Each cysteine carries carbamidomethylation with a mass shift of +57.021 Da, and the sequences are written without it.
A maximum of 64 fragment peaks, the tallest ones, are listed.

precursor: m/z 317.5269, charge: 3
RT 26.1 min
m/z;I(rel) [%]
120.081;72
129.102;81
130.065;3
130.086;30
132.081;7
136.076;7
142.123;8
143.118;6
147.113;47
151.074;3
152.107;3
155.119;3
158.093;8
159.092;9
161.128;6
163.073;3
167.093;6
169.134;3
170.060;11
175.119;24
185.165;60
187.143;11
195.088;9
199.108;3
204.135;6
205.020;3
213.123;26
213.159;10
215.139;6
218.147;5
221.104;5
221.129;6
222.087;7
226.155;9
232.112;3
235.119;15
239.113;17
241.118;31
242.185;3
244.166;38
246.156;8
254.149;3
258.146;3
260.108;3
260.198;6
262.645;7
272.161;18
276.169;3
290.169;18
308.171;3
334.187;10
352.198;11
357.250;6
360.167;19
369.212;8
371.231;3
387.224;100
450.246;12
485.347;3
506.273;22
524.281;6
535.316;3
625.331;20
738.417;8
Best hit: LVLTHPE(+14.02)K (0.90)
Modified residues: methylation on E7
Elemental formula: C44H75N11O12
Calculated monoisotopic mass: 949.5597 Da
Explained intensity: 50%
Bond coverage: 6 of 7
Organism: Mus musculus
Precursor neutral mass: 949.559 Da
Residues the ladder does not order: L1-V2
Annotated peaks: 129.102: y1-H2O; 130.086: y1-NH3; 147.113: y1; 185.165: a2; 213.159: b2; 262.645: y4++; 272.161: y2-H2O; 290.169: y2; 334.187: int LTH-H2O; 352.198: int LTH; 369.212: y3-H2O; 387.224: y3; 506.273: y4-H2O; 524.281: y4; 625.331: y5; 738.417: y6

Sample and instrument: Taxonomy: Mus musculus. Experimental condition: material: prostate; treatment: untreated; time: 8 weeks. Proteolysis was carried out with trypsin. Acquisition: HCD on Q Exactive.